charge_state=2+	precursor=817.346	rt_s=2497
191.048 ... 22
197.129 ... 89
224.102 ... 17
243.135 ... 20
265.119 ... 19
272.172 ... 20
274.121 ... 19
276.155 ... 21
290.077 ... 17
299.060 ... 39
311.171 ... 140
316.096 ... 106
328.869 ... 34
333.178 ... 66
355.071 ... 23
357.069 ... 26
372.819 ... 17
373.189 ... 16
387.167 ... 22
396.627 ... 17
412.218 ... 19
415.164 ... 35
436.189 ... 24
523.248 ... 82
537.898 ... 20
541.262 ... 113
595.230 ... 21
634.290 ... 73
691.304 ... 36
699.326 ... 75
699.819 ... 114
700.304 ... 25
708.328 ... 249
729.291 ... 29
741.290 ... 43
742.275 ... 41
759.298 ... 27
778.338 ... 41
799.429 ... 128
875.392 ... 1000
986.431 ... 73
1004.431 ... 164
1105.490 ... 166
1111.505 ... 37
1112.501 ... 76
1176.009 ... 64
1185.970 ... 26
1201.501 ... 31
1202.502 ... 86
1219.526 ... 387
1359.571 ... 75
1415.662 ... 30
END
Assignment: GC(+57.02)PVNTEPSGPTC(+57.02)EK picked at isotope +1 0.85; or GC(+57.02)PVN(+0.98)TEPSGPTC(+57.02)EK 0.05
A deamidated peptide is hard to tell from a heavier isotope of the unmodified one.
Formula: C65H105N19O26S2
Calculated monoisotopic mass: 1631.6920 Da
Explained intensity: 72%
Protein's organism: Homo sapiens
Residues the ladder does not order: G1-C2, P3-V4, P11-T12, E14-K15
Peak annotations, taking the likeliest candidate:
ion	m/z
internal PV	197.129
y2	276.155
internal PVN	311.171
internal PVNT	412.218
y3	436.189
internal PVNTE	541.262
y5	634.290
y6	691.304
y13-H2O^2	699.326
y13-NH3^2	699.819
y13^2	708.328
b7-NH3	741.290
y7	778.338
y8	875.392
y9-H2O	986.431
y9	1004.431
y10	1105.490
y11-H2O	1201.501
y11-NH3	1202.502
y11	1219.526
y13	1415.662

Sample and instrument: Sample origin: Homo sapiens. Experimental condition: run type: fraction series; material: cell lysate tryptic digest; method: 2D SCX-RP UHPLC-MS/MS, long gradients; fraction: SCX 10 mM salt step. The peptides result from digestion with trypsin. Ion dissociation was performed by HCD.